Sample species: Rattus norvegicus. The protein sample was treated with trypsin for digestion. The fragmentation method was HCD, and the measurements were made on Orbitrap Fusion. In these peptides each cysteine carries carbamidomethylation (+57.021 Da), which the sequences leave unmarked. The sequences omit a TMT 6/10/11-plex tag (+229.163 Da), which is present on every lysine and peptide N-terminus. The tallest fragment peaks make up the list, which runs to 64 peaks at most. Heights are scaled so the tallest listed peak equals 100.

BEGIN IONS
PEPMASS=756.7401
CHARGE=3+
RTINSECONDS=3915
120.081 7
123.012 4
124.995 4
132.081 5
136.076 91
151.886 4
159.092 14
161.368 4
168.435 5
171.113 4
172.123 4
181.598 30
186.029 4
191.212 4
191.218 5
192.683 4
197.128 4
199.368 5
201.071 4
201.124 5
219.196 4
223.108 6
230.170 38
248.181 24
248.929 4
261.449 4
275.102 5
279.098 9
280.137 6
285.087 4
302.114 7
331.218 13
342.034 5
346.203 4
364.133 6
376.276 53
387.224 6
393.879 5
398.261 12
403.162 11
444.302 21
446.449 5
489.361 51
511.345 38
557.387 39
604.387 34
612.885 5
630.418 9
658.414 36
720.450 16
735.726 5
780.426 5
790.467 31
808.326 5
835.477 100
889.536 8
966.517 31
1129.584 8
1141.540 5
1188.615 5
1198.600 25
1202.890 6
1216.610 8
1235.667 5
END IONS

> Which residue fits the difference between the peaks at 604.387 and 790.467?
With a residue mass of 186.079, tryptophan (W) matches the gap of 186.080.

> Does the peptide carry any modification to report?
None to report.

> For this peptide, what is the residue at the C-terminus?
Lysine, symbol K.

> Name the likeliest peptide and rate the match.
TILYDMYSYVWDIK
Confidence: 0.99

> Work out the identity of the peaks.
[(136.08, "immonium Y"), (159.09, "immonium W"), (230.17, "whole tag"), (279.10, "internal-YD"), (302.11, "internal-WD"), (331.22, "b1+"), (376.28, "y1+"), (387.22, "y4-NH3++"), (444.30, "b2+"), (489.36, "y2+"), (557.39, "b3+"), (604.39, "y3+"), (720.45, "b4+"), (790.47, "y4+"), (835.48, "b5+"), (889.54, "y5+"), (966.52, "b6+"), (1129.58, "b7+"), (1188.62, "a8+"), (1198.60, "b8-H2O+"), (1216.61, "b8+")]

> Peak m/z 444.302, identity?
That peak, m/z 444.302, is b2+: the first 2 residues (TI), charge 1+.

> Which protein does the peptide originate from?
Protein O-GlcNAcase (Oga, Q8VIJ5), residues 635 to 648 (not unique: other genes encoding it, 1).

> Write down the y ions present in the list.
y1, y2, y3, y4 and y5.

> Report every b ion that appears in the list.
b1, b2, b3, b4, b5, b6, b7 and b8.